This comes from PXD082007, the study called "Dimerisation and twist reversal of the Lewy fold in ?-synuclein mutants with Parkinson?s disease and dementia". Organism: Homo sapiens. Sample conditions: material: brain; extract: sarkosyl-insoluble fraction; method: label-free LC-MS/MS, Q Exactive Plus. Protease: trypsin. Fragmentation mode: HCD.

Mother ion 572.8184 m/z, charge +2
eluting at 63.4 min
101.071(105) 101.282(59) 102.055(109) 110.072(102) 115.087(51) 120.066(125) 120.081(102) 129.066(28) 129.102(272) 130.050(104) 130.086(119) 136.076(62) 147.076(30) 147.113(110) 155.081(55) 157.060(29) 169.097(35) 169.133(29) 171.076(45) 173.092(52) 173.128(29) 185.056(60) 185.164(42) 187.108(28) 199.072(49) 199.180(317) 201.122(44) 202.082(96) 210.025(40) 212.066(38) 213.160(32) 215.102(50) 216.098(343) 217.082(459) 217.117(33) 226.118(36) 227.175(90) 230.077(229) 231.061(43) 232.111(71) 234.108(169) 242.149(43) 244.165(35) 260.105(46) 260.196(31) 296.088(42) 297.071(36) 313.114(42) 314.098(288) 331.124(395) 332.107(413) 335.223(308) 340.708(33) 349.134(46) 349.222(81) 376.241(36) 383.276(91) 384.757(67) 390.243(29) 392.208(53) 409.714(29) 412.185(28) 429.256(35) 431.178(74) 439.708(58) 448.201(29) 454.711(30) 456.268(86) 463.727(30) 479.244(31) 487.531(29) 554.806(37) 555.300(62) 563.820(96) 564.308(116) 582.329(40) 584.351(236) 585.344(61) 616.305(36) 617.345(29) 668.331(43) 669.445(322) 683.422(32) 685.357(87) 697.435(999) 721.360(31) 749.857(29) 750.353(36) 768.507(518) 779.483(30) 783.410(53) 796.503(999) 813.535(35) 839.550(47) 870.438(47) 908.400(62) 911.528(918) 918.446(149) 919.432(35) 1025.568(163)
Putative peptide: LIRSNLVDNT
P(correct): 99%
Modified residues: none
Molecular formula: C48H85N15O17
Precursor mass error: -2.2 ppm
Intensity explained: 63%
Bonds covered: 7 of 9
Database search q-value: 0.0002
Neutral mass: 1143.622 Da
Residues whose order the peaks leave open: S4-N5
Ions assigned: y1 at 120.066, y2 at 234.108, y3 at 349.134, y4 at 448.201, b2 at 227.175, b3 at 383.276, b5 at 584.351, b6 at 697.435, b6^2 at 349.222, b7 at 796.503, b8 at 911.528, b8^2 at 456.268, b9 at 1025.568, y1-18 at 102.055, y2-18 at 216.098, y2-17 at 217.082, y3-18 at 331.124, y3-17 at 332.107, y4-17 at 431.178, b6-17^2 at 340.708, b7-17 at 779.483, b7-17^2 at 390.243, a2 at 199.180, a7 at 768.507, precursor-18^2 at 563.820, precursor-17^2 at 564.308, internal LV-28 at 185.164, internal VD-28 at 187.108, internal SN at 202.082, internal LV at 213.160, internal VD at 215.102, internal DN at 230.077